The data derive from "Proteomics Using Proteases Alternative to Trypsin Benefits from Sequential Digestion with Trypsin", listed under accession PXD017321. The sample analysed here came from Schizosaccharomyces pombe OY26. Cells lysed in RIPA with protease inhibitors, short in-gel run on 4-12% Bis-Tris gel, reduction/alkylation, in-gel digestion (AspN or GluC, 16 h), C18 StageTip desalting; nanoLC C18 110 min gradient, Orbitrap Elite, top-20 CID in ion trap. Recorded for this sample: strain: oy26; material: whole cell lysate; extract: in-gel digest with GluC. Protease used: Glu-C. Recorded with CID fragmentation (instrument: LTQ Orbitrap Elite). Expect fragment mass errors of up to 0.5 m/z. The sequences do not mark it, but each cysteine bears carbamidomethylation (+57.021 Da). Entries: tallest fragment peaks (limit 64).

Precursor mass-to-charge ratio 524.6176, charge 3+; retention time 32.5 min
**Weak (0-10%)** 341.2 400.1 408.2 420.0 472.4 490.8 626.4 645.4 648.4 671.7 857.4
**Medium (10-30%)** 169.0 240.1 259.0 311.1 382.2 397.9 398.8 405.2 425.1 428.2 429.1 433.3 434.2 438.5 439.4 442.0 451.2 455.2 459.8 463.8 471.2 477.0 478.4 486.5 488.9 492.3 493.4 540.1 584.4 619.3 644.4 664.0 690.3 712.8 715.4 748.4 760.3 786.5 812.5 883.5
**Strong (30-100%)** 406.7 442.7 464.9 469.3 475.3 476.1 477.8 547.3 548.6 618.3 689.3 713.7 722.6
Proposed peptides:
- KTGKASAPAAAAAAKEE | very strong, 99%
Share of listed intensity explained: 58%; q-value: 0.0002; Protein match: Non-histone chromosomal protein 6 (nhp6, P87057); Location: 92-108; Residues whose order the peaks leave open: T2-A7, P8-A9
Ion assignments: y3 = 405.2, b9(2+) = 406.7, b10(2+) = 442.7, y10(2+) = 464.9, y4 = 476.1, y4 iso1 = 477.0, b11(2+) = 477.8, y5 = 547.3, b13(2+) = 548.6, b14(2+) = 584.4, y6 = 618.3, y6 iso1 = 619.3, b7-H2O = 626.4, b7 = 644.4, b7 iso1 = 645.4, b15(2+) = 648.4, y7 = 689.3, y7 iso1 = 690.3, b16(2+) = 712.8, y16(2+) = 722.6, y8 = 760.3, b9 = 812.5, b10 = 883.5